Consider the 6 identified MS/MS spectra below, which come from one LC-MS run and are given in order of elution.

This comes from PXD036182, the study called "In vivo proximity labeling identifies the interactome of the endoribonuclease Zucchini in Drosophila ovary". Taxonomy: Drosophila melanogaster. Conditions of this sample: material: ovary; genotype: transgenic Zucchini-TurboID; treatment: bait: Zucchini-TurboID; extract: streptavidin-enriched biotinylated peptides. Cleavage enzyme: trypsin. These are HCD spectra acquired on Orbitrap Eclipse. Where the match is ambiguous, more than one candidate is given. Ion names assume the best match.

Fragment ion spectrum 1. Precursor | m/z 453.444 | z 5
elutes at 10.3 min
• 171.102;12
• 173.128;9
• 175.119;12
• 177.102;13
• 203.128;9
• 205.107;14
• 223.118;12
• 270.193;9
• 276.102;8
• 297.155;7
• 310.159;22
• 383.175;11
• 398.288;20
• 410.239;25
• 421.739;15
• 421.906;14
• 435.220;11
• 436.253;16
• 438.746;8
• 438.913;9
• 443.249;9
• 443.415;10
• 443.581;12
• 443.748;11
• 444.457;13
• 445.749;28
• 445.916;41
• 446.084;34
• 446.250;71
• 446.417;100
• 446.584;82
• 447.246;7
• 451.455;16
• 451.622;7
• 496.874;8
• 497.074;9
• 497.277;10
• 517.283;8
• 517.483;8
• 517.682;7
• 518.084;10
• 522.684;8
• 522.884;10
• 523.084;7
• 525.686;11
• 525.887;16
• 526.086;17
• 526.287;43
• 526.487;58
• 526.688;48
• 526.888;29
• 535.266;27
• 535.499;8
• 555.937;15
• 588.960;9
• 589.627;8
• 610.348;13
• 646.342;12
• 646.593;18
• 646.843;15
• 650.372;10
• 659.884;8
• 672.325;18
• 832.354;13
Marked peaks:
- 175.12: y1
- 535.27: y4
- 672.33: y5
- 832.35: y6
- 555.94: y14+++
- 588.96: y15+++
- 270.19: b2
- 398.29: b3
- 610.35: b11++
- 659.88: b12++
Rank 1: RLKTVSRTYGGVLC[+57.0215]HSC[+57.0215]LR
P(correct): 0.90
Explained intensity: 12%
Observed mass: 2262.184 Da

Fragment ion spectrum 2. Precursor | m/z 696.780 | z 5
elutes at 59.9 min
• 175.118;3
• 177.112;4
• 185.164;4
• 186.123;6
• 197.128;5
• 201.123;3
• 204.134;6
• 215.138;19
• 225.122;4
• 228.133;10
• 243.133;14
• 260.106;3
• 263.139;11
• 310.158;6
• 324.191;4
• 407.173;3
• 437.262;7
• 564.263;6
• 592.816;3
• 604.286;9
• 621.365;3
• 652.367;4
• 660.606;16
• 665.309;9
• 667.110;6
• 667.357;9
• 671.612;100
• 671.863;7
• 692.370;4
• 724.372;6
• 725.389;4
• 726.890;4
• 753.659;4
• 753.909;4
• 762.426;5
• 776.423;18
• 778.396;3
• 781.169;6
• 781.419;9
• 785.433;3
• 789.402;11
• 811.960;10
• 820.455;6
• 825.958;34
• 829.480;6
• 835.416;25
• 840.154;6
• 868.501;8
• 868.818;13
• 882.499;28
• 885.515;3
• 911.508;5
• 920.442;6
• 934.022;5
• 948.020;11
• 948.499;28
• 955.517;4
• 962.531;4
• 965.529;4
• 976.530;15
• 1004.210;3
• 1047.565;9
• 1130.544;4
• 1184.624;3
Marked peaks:
- 204.13: y2
- 564.26: y6
- 665.31: y7
- 778.40: y8
- 835.42: y9
- 948.50: y10
- 1047.57: y11
- 1184.62: y12
- 592.82: y12++
- 820.46: y17++
- 868.82: y25+++
- 911.51: y26+++
- 1004.21: y28+++
- 243.13: b2
- 882.50: b23+++
- 186.12: y2-H2O
- 726.89: y15-NH3++
- 776.42: y16-NH3++
- 225.12: b2-H2O
- 324.19: b3-H2O
- 215.14: a2
- 407.17: int(QFM)
- 724.37: int(PNQRLD)
Rank 1: ELVQFMQPNQRLDLKAVALTHVLGLTGSSEGK
P(correct): 0.90
Explained intensity: 37%
Protein: Protein HGH1 homolog (CG6073, Q9VBG6)
Observed mass: 3478.864 Da

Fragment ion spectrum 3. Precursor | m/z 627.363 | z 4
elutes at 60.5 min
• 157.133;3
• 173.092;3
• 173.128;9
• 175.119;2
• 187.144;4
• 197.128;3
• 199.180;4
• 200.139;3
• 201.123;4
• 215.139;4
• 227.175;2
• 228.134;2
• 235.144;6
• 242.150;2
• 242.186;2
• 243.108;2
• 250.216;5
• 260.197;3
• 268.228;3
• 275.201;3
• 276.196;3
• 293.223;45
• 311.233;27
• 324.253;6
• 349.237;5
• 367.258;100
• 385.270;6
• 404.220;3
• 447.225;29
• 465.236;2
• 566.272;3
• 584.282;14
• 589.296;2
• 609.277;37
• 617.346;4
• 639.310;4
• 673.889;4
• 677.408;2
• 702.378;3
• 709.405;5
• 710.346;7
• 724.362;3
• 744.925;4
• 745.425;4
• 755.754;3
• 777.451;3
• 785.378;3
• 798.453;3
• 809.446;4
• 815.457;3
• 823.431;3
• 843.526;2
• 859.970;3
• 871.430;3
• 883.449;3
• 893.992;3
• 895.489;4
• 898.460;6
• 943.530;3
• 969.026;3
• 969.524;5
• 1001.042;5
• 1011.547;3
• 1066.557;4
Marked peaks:
- 260.20: y2
- 617.35: y10++
- 673.89: y11++
- 709.41: y12++
- 744.93: y13++
- 809.45: y14++
- 859.97: y15++
- 895.49: y16++
- 969.03: y17++
- 755.75: y20+++
- 798.45: y21+++
- 242.19: b2
- 677.41: y12-CH4SO++
- 777.45: y14-CH4SO++
- 745.43: y13++ 13C
- 969.52: y17++ 13C
Rank 1: IKSLKFATEAAITILRIDDM[+15.9949]IK
P(correct): 0.90
Explained intensity: 12%
Protein: T-complex protein 1 subunit alpha (CCT1, P12613)
Observed mass: 2505.423 Da

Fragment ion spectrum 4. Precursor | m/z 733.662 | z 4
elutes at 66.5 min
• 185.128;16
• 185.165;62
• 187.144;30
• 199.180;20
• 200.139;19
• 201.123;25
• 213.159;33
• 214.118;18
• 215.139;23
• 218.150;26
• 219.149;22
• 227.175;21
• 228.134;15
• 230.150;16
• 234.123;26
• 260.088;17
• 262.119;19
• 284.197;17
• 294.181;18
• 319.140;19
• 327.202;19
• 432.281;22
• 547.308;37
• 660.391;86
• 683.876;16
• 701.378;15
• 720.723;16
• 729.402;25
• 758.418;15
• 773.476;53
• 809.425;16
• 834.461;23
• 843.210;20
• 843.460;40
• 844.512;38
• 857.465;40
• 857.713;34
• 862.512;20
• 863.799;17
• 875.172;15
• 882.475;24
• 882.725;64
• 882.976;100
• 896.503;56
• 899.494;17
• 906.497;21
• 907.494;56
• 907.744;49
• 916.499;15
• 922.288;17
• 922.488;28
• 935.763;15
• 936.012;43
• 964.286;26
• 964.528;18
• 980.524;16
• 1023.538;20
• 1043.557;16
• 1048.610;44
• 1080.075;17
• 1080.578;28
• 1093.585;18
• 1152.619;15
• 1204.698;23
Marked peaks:
- 218.15: y2
- 432.28: y4
- 547.31: y5
- 660.39: y6
- 773.48: y7
- 844.51: y8
- 834.46: y15++
- 863.80: y22+++
- 906.50: y23+++
- 215.14: b2
- 701.38: b11++
- 980.52: b16++
- 1080.08: b18++
- 200.14: y2-H2O
- 201.12: y2-NH3
- 907.49: b15-NH3++
- 187.14: a2
- 729.40: prec-NH3++++
- 1080.58: b18++ 13C
Rank 1: ITKFEKEFLQHIKTSEQALLDTIAK
P(correct): 0.99
Explained intensity: 32%
Protein: ATP synthase subunit alpha, mitochondrial (blw, P35381)
Observed mass: 2930.619 Da

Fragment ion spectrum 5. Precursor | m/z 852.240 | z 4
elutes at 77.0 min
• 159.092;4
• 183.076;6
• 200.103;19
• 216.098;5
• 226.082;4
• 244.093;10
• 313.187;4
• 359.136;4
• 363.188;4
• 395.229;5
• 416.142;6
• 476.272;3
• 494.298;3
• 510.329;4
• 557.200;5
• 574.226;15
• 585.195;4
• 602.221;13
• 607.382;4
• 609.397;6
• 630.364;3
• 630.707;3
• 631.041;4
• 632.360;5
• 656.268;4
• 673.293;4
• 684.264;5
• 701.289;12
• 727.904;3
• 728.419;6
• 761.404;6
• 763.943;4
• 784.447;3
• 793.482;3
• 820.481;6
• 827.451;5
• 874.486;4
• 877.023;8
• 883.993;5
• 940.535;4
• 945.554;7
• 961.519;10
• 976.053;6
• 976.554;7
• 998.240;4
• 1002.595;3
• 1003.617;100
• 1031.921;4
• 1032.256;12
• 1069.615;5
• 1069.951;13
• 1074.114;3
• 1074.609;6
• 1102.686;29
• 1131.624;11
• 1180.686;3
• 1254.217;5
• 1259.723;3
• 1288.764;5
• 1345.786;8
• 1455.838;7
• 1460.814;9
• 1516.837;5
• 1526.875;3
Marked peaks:
- 363.19: y3
- 476.27: y4
- 632.36: y6
- 761.40: y7
- 874.49: y8
- 961.52: y9
- 1074.61: y10
- 1131.62: y11
- 1259.72: y12
- 630.36: y12++
- 1455.84: y14
- 728.42: y14++
- 1526.88: y15
- 763.94: y15++
- 820.48: y16++
- 877.02: y17++
- 945.55: y18++
- 630.71: y18+++
- 998.24: y29+++
- 1031.92: y30+++
- 1069.62: y31+++
- 200.10: b2
- 313.19: b3
- 1516.84: b15
- 827.45: b16++
- 883.99: b17++
- 940.54: b18++
- 976.05: b19++
- 1074.11: b21++
- 183.08: b2-NH3
- 631.04: y18+++ 13C
- 976.55: b19++ 13C
- 1032.26: y30+++ 13C
- 1069.95: y31+++ 13C
Rank 1: AQLTGSITKFDGALIHLIAPVKGLSLEGVLSEK
P(correct): 0.99
Explained intensity: 42%
Observed mass: 3404.931 Da
Likely co-fragmented peptide: NEDGWVPLSVLVTFK, 2+, precursor 852.45. Ions: b2 244.09, y3 395.23, b4 416.14, y4 494.30, b5 602.22, y5 607.38, b6 701.29, y7 793.48, y9 1003.62, y10 1102.69, y11 1288.76, y12 1345.79, y13 1460.81

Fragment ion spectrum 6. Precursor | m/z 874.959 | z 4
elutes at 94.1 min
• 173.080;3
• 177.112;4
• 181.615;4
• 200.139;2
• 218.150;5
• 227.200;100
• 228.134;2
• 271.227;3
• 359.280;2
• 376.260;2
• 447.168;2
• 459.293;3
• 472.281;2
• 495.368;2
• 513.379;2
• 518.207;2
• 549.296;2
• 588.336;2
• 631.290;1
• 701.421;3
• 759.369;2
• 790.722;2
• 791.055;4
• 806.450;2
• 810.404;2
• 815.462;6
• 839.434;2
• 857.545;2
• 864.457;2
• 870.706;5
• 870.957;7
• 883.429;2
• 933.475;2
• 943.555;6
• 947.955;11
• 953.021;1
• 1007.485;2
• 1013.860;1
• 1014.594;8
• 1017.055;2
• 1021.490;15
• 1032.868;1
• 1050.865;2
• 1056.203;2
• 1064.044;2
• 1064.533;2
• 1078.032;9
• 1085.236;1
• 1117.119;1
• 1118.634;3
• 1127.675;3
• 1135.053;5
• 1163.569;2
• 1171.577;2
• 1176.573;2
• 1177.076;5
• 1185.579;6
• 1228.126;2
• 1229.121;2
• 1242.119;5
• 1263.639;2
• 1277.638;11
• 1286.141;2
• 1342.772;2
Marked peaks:
- 218.15: y2
- 459.29: y5
- 588.34: y6
- 701.42: y7
- 815.46: y8
- 943.56: y9
- 472.28: y9++
- 1014.59: y10
- 1127.68: y11
- 1342.77: y13
- 549.30: b10++
- 759.37: b13++
- 883.43: b15++
- 947.96: b16++
- 1021.49: b17++
- 1078.03: b18++
- 1135.05: b19++
- 1185.58: b20++
- 790.72: b20+++
- 1242.12: b21++
- 1277.64: b22++
- 1056.20: b28+++
- 200.14: y2-H2O
- 1176.57: b20-H2O++
- 870.71: prec-NH3++++
- 228.13: int(NI)
- 791.06: b20+++ 13C
- 870.96: prec-NH3++++ 13C
- 1177.08: b20-H2O++ 13C
Rank 1: GNINAVTRRDYQETFEFINTLAKNLEGALAK
P(correct): 0.99
Explained intensity: 45%
Observed mass: 3495.807 Da